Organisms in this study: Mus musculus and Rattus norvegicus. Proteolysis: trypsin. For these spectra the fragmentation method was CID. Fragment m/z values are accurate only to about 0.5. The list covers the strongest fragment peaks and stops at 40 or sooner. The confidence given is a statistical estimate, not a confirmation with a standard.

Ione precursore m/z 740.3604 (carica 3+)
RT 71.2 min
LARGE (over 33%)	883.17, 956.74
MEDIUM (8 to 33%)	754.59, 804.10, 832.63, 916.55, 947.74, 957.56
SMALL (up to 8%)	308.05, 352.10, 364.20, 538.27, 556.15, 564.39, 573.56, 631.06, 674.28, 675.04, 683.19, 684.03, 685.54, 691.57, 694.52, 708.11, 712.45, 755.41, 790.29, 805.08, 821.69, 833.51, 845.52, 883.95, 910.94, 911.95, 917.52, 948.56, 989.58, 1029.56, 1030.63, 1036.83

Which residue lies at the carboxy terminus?
Residue: arginine (R).

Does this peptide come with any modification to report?
Yes, as follows: carbamidomethylation on C2 and carbamidomethylation on C7.

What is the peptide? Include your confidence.
FC(+57.02)FTGVC(+57.02)SDRPGLLFSISR (confidence 0.99)

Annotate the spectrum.
ion	m/z
b(2)	308.05
b(4)	556.15
y(10)-H2O^2	564.39
y(10)^2	573.56
y(12)^2	674.28
y(18)^3	691.57
b(6)	712.45
y(13)^2	754.59
y(14)^2	804.10
y(15)^2	832.63
y(16)^2	883.17
y(17)-H2O^2	947.74
y(17)^2	956.74
y(9)	989.58
y(18)^2	1036.83

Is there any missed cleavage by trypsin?
No missed cleavages.